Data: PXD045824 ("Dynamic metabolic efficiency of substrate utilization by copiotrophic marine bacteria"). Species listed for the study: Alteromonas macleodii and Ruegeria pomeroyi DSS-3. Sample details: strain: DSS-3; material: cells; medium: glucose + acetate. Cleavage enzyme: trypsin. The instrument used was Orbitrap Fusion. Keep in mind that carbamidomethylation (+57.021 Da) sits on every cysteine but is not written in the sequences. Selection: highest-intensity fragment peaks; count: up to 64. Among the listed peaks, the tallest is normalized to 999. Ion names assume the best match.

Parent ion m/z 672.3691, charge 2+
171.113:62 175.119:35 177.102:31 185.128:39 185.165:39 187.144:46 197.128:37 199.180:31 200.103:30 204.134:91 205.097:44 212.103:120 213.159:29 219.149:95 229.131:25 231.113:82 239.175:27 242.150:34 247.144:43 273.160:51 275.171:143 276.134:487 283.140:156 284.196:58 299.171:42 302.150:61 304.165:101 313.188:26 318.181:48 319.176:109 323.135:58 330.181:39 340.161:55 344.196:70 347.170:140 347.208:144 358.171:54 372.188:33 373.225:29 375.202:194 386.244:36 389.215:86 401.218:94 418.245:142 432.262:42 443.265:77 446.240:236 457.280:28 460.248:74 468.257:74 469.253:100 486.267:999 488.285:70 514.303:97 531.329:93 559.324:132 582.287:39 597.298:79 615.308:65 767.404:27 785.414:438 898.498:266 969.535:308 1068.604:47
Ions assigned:
internal VA 171.113
internal GF-CO 177.102
internal AL 185.128
y2 204.134
internal GF 205.097
internal PN 212.103
internal FV-CO 219.149
internal FV 247.144
y3 275.171
b3 276.134
internal PNA 283.140
internal VAL 284.196
internal GFV 304.165
internal FVA 318.181
internal PNAG 340.161
a4 347.208
y4-NH3 372.188
b4 375.202
y4 389.215
a5 418.245
b5 446.240
y5 486.267
a6 531.329
b6 559.324
y6-H2O 597.298
y6 615.308
y8-H2O 767.404
y8 785.414
y9 898.498
y10 969.535
y11 1068.604
Suggested sequence: AGFVALIGEPNAGK 99%
PTMs: none; Chemical formula: C61H98N16O18; Monoisotopic mass: 1342.7245 Da; Explained intensity: 73%; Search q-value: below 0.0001; Measured neutral mass: 1342.724 Da